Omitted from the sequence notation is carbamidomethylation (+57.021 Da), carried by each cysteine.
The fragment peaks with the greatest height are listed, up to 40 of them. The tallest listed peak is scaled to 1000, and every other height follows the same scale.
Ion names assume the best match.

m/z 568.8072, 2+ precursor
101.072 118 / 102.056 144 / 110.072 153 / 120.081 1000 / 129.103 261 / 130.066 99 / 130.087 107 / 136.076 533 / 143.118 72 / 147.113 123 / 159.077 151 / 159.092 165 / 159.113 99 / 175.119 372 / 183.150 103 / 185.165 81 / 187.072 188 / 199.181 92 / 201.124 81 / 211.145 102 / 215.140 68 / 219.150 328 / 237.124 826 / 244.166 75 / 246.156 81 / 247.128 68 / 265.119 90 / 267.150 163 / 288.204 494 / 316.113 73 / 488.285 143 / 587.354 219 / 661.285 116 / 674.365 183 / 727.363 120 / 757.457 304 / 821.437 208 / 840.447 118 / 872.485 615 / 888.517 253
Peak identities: imm. Y at 136.076, int AD-28 at 159.077, y1 at 175.119, int AD at 187.072, a2 at 237.124, b2 at 265.119, y2 at 288.204, y5 at 587.354, y7 at 757.457, y8 at 872.485
Rank 1: TYDGLLADLR, probability 0.90
Modifications: none
Molecular formula: C50H81N13O17
Monoisotopic mass: 1135.5873 Da
Mass error: +11.0 ppm
Bonds covered: 5 of 9
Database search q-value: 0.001
Protein match: Kinesin, putative (Tb09.244.2560, Q38CW6)
Location: 430-439
Organism: Trypanosoma brucei
Precursor neutral mass: 1135.600 Da
Order not fixed by the main ion series: T1-Y2, G4-L5, L6-D8

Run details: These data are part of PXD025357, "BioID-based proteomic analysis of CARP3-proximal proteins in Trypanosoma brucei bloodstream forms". Taxon: Trypanosoma brucei. Recorded for this sample: material: cells; time: bloodstream form. Proteins were proteolysed with trypsin. Data were collected on Q Exactive. Note that fragments of known charge are reported as if singly charged.